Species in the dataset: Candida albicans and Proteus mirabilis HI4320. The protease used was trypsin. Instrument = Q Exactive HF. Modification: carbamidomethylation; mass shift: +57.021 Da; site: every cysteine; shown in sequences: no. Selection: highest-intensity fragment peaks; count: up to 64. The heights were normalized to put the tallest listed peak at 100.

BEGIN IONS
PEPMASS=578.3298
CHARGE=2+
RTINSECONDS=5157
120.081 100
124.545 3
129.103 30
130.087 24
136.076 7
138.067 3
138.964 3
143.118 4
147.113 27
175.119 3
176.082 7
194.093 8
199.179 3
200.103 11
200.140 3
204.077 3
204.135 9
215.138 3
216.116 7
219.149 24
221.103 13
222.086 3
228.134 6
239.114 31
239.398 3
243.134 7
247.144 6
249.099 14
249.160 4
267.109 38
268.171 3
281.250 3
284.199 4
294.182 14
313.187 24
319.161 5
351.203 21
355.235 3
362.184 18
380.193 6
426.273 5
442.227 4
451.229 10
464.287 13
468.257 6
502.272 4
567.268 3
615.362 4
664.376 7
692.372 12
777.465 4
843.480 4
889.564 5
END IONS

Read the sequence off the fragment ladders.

The 2+ precursor at m/z 578.3298 corresponds to a neutral mass of 1154.645 Da.

The y series is read from the C-terminus and starts from water plus a proton (19.018):
y1 147.113: +128.095 = K
y2 294.182: +147.069 = F
y3 351.203: +57.021 = G
y4 464.287: +113.084 = L/I
Spacing between the final y ion and MH+: 691.37 = a stretch of undetermined residues

b fragments, read from the N-terminus, starting with one proton (1.007):
b2 267.109: +266.102 = perhaps E + H (order unknown)
b3 380.193: +113.084 = L/I
b4 451.229: +71.036 = A
b6 692.372: +241.143 = perhaps L/I + Q (order unknown)

Together the steps give [266.102]LA[241.143]LGFK, with each open stretch written as its mass. L is written for L/I.

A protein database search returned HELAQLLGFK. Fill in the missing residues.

266.102: HE, 266.102 by calculation
241.143: QL, 241.143 by calculation
Calculated mass 1154.645 Da; observed 1154.645 Da.

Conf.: 99%
Annotated peaks:
- imm F, 120.081
- y1-H2O+, 129.103
- y1-NH3+, 130.087
- y1+, 147.113
- int AQ, 200.103
- int EL-CO, 215.138
- a2+, 239.114
- int EL, 243.134
- b2-H2O+, 249.099
- b2+, 267.109
- int LLG, 284.199
- y2+, 294.182
- int LAQ, 313.187
- y3+, 351.203
- int QLL, 355.235
- b3-H2O+, 362.184
- b3+, 380.193
- int LAQL, 426.273
- int ELAQ, 442.227
- b4+, 451.229
- y4+, 464.287
- a6+, 664.376
- b6+, 692.372